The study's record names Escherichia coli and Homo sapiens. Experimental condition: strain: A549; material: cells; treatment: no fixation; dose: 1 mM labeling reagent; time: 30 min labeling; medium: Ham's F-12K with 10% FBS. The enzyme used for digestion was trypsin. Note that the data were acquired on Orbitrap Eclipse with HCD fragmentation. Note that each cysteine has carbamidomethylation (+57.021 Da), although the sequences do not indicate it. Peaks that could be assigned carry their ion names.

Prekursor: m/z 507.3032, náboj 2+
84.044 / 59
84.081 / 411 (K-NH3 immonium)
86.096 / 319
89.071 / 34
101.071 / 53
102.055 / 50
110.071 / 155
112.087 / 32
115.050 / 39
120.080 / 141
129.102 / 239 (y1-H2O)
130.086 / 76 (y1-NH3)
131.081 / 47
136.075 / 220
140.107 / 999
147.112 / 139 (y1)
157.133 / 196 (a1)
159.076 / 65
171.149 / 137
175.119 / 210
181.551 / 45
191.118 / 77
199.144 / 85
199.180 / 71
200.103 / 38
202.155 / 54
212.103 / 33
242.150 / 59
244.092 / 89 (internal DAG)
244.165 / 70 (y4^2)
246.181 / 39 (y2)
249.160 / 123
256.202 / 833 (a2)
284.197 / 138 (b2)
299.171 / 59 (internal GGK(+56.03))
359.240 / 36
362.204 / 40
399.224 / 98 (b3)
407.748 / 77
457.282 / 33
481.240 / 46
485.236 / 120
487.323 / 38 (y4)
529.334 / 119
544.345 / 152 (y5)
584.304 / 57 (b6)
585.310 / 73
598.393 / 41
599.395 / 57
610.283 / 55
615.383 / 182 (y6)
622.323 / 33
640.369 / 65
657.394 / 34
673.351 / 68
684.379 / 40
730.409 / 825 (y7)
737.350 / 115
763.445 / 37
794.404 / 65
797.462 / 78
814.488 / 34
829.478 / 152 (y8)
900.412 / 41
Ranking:
  K(+56.03)VDAGGK(+56.03)VK	highly likely, 90%
Modifications: propionylation on K1 and propionylation on K7
Formula: C45H80N12O14
Calculated mass: 1012.5917 Da
Error: +0.1 ppm
Matched intensity: 46%
Bonds covered: 8 of 8
Taxon: Homo sapiens
Neutral mass: 1012.592 Da